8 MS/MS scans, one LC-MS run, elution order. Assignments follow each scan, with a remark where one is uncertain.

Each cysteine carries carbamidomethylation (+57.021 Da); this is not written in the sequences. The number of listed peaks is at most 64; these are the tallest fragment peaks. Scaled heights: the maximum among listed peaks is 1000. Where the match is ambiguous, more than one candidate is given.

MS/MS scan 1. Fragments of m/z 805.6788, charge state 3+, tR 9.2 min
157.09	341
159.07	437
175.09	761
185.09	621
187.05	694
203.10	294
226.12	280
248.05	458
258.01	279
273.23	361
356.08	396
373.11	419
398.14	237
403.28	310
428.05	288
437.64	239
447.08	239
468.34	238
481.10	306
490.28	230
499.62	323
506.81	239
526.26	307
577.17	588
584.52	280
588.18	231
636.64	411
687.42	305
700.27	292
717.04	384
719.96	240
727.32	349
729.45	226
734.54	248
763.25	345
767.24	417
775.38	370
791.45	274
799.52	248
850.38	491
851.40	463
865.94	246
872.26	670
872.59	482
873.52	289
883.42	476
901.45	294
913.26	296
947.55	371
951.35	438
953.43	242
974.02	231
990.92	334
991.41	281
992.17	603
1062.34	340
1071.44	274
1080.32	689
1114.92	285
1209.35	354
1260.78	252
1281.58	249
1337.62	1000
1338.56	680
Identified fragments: 175.09 y1, 490.28 y4, 577.17 y5, 763.25 y6, 850.38 y7, 951.35 y8, 1080.32 y9, 1209.35 y10, 1337.62 y12, 883.42 y17++, 947.55 y18++, 990.92 y19++, 1071.44 y20++, 1114.92 y21++, 187.05 b2, 791.45 b8, 157.09 y1-H2O, 799.52 precursor-H2O+++, 159.07 immonium W, 1338.56 y12 13C
Best hit: ADSCSQAAGTKGAEETSWSGEER with an M+1 precursor, confident
Stretches of unproven order: A1-D2, G9-K11, G12-A13, G20-E22

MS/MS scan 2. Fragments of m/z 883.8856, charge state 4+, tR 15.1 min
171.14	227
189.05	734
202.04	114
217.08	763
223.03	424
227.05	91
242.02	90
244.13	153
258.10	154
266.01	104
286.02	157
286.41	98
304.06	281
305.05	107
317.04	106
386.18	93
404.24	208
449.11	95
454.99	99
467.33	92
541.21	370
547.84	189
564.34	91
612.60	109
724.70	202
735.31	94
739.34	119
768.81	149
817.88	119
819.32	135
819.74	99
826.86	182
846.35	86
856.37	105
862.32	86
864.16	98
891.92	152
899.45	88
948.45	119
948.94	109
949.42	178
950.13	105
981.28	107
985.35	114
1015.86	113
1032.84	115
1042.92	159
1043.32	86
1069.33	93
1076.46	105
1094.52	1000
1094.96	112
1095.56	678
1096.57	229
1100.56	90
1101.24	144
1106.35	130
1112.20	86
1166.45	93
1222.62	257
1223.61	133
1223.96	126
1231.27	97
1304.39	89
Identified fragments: 404.24 y3, 541.21 y4, 739.34 y6, 1094.52 y9, 547.84 y9++, 1222.62 y10, 891.92 y15++, 949.42 y16++, 1042.92 y18++, 1100.56 y19++, 217.08 b2, 304.06 b3, 258.10 y2-H2O, 386.18 y3-H2O, 286.02 b3-H2O, 449.11 b4-H2O, 1069.33 b9-NH3, 1032.84 b18-H2O++, 189.05 a2, 1304.39 a11
Best hit: SESYSEDKCDMDSTNMDSNLKPEEVVHKEK with an M+1 precursor, confident
Stretches of unproven order: S1-E2, Y4-M11, S13-T14, M16-L20, P22-E24, K28-K30

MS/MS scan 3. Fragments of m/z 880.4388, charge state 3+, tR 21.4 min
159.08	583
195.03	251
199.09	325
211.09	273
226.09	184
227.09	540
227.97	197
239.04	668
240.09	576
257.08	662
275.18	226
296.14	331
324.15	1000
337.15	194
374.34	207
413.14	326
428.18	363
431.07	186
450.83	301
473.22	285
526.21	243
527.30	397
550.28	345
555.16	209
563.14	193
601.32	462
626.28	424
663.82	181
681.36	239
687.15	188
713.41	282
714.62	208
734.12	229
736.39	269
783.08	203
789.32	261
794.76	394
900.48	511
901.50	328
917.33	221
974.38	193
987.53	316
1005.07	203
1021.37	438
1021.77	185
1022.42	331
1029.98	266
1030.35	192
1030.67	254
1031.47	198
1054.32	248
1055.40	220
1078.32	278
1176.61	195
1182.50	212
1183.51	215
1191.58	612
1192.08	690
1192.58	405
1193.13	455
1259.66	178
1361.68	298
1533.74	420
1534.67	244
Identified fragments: 275.18 y2, 374.34 y3, 473.22 y4, 601.32 y5, 900.48 y8, 450.83 y8++, 987.53 y9, 1361.68 y13, 681.36 y13++, 1533.74 y15, 917.33 y17++, 1029.98 y19++, 687.15 y19+++, 1192.08 y22++, 794.76 y22+++, 257.08 b2, 226.09 b4++, 239.04 b2-H2O, 337.15 b3-NH3, 563.14 b5-NH3, 789.32 b7-NH3, 974.38 b8-H2O, 1182.50 b22++ or y22-H2O++, 159.08 immonium W, 901.50 y8 13C, 1534.67 y15 13C
Best hit: QQPPEPEWIGDGESTSPSDKVVKK with an M+1 precursor, confident
Stretches of unproven order: P6-E7, W8-I9, G10-D11, G12-T15, P17-D19

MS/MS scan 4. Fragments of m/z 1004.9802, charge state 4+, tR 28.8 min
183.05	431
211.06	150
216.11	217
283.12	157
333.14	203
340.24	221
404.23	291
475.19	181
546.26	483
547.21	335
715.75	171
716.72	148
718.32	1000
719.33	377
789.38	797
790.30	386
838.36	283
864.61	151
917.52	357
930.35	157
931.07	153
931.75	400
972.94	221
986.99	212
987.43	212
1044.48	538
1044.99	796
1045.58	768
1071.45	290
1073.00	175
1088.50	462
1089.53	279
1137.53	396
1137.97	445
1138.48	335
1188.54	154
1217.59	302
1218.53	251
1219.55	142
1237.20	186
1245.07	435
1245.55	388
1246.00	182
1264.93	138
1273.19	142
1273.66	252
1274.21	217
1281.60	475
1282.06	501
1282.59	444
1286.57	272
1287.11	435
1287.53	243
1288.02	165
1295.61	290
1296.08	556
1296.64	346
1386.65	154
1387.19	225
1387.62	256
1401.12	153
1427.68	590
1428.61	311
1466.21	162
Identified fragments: 333.14 y3, 404.23 y4, 475.19 y5, 718.32 y8, 789.38 y9, 917.52 y10, 1088.50 y12, 1217.59 y13, 1427.68 y15, 838.36 b14++, 930.35 b16++, 986.99 b17++, 1044.99 b18++, 1073.00 b19++, 715.75 b19+++, 1137.97 b20++, 1188.54 b21++, 1245.07 b22++, 1296.08 b23++, 1401.12 b25++, 1281.60 b37+++, 1071.45 y12-NH3, 1286.57 b23-H2O++, 546.26 y6 or b4, 719.33 y8 13C, 790.30 y9 13C, 1089.53 y12 13C, 1428.61 y15 13C
Best hit: FREIQQELSSGRNEGQLN(deam)GETNTPIEGNQAGDAAASAR, doubtful; FREIQQELSSGRN(deam)EGQLNGETNTPIEGNQAGDAAASAR, doubtful; FREIQ(deam)QELSSGRNEGQLNGETNTPIEGNQAGDAAASAR, doubtful; FREIQQ(deam)ELSSGRNEGQLNGETNTPIEGNQAGDAAASAR, doubtful

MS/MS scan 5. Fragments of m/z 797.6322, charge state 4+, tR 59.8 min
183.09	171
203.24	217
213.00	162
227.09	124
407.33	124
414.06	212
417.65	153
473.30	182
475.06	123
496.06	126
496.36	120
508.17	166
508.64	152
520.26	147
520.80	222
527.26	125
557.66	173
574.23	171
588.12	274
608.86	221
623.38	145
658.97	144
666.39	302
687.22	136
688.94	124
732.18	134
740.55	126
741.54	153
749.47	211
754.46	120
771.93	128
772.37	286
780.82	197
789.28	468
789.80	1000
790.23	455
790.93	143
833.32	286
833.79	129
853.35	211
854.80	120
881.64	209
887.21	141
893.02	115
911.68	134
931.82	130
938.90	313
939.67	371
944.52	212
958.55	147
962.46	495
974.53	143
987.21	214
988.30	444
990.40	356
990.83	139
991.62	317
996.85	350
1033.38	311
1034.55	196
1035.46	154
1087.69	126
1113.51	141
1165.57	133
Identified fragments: 508.17 y4, 833.32 y7, 962.46 y8, 1033.38 y9, 853.35 b8, 990.40 b9, 608.86 b11++, 666.39 b12++, 789.80 b14++, 881.64 b16++, 938.90 b17++, 213.00 b2-NH3, 1034.55 y9 13C
Best hit: QTSRVPLAHPEDMDPSDNYAEPIDTIFK with an M+1 precursor, fairly confident
Stretches of unproven order: Q1-A8, P10-E11, M13-D14, P15-S16, N18-Y19, P22-D24, T25-K28

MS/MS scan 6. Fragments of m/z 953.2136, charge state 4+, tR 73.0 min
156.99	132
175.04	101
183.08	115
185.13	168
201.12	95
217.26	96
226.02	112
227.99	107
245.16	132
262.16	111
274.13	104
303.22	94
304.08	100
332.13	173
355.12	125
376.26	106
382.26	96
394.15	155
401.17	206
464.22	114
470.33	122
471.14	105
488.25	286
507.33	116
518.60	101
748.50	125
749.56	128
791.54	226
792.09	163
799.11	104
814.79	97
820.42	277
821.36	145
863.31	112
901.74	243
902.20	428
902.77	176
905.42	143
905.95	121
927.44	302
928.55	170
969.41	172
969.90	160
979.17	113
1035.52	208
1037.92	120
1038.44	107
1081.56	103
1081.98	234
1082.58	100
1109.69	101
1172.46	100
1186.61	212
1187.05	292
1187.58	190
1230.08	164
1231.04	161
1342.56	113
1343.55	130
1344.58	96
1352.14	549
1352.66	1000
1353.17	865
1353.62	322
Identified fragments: 175.04 y1, 262.16 y2, 749.56 y7, 1035.52 y10, 518.60 y10++, 905.42 y17++, 969.41 y18++, 1037.92 y19++, 1081.98 y20++, 1187.05 y22++, 791.54 y22+++, 1230.08 y23++, 1352.66 y25++, 902.20 y25+++, 185.13 b2, 488.25 b5, 748.50 b7, 863.31 b8, 355.12 b4-H2O, 156.99 a2 or y1-H2O
Best hit: SPSTDIFDMIPFSPISHQSSMPTRN(deam)GTQPPPVPSR, fairly confident
Stretches of unproven order: S1-P2, S3-D5, I6-F7, M9-I10, P11-F12, P14-I15, S19-N25, G26-Q28, P29-P33

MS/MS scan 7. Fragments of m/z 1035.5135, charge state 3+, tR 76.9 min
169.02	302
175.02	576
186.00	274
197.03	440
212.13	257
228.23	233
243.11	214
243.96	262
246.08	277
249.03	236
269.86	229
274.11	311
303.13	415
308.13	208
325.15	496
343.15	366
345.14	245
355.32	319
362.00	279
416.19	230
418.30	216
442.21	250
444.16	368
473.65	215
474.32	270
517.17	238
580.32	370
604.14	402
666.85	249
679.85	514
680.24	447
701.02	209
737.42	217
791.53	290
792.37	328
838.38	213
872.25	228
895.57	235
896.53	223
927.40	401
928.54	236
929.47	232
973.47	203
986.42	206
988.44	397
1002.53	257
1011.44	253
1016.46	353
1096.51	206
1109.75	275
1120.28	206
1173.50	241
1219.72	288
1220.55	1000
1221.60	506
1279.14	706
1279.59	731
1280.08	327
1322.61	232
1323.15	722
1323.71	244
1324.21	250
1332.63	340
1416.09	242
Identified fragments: 175.02 y1, 246.08 y2, 418.30 y4, 517.17 y5, 679.85 y12++, 737.42 y13++, 838.38 y15++, 1016.46 y19++, 1109.75 y20++, 1173.50 y21++, 1279.59 y24++, 1323.15 y25++, 1416.09 y27++, 274.11 b2, 228.23 y2-H2O, 343.15 b3-H2O, 442.21 b4-H2O, 1220.55 b23-H2O++
Best hit: CLSVSPGGQWLVSGSDDGSLRLWEVATAR with an M+1 precursor, confident
Stretches of unproven order: C1-L2, S3-V4, P6-G8, L11-G14, S15-D16, G18-E24, A26-T27

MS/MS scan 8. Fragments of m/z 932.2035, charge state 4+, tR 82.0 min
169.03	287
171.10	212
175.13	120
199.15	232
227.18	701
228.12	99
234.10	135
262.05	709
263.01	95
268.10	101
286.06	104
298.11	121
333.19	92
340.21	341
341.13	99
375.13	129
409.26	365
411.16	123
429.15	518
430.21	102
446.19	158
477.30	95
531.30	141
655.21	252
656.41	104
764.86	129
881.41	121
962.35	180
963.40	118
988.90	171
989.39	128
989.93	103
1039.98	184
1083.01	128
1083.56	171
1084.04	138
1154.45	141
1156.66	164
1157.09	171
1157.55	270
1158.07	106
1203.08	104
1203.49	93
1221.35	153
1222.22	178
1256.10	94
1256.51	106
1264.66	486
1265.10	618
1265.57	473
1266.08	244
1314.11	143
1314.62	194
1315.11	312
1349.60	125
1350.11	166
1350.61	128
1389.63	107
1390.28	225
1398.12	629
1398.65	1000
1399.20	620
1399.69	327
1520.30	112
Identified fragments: 429.15 y4, 655.21 y6, 962.35 y8, 989.39 y17++, 1390.28 y24++, 199.15 b2, 411.16 y4-H2O, 171.10 a2, 1157.55 y10-NH3 or y30+++, 430.21 y4 13C, 656.41 y6 13C, 963.40 y8 13C
Best hit: VVGELGDIYDDQGHIHLNIEADFVIFCPEPGQK with an M+1 precursor, tentative; VVGELGDIYDDQGHIHLN(deam)IEADFVIFCPEPGQK, doubtful

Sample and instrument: The material is from Homo sapiens. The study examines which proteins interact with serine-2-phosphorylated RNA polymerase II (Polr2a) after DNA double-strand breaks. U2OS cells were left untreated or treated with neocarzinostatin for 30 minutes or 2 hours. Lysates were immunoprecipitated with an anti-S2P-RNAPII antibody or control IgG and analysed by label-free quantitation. Cell lysis, immunoprecipitation with anti-S2P-RNAPII or IgG, on-bead digestion; EvoSep ONE LC coupled to Orbitrap Fusion Lumos with FAIMS Pro, label-free quantitation. Sample details: strain: U2OS; material: cell lysate immunoprecipitate; treatment: neocarzinostatin; time: 2 h; antibody: control IgG; extract: immunoprecipitation, on-bead digestion. Protein digestion was performed with trypsin. Acquired on Orbitrap Fusion Lumos with HCD. Expect fragment mass errors of up to 0.5 m/z.